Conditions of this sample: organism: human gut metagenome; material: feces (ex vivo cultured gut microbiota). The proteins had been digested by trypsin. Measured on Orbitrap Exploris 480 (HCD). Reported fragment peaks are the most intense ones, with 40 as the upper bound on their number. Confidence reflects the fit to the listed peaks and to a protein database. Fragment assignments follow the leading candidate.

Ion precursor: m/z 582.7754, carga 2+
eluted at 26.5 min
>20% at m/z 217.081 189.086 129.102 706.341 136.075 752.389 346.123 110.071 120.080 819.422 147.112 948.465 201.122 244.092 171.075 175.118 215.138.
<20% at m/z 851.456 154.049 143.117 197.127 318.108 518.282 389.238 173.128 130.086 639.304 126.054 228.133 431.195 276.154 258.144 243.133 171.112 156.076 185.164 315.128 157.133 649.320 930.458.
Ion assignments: [(217.081, "b2"), (189.086, "a2"), (129.102, "y1-H2O"), (706.341, "y6"), (346.123, "b3"), (819.422, "y7"), (147.112, "y1"), (948.465, "y8"), (215.138, "internal-EI-CO"), (143.117, "internal-IG-CO"), (318.108, "internal-GME"), (518.282, "y4"), (389.238, "y3"), (130.086, "y1-NH3"), (431.195, "internal-EIGM"), (276.154, "y2"), (258.144, "y2-H2O"), (243.133, "internal-EI"), (171.112, "internal-IG"), (649.320, "y5"), (930.458, "y8-H2O")]
Best match: SEEIGMELEK, very high, 99%
PTMs: none | Elemental formula: C48H81N11O20S | Explained intensity: 62% | Bonds covered: 8 of 9 | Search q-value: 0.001 | Cleavage: one end was not made by the enzyme | Order not fixed by the main ion series: S1-E2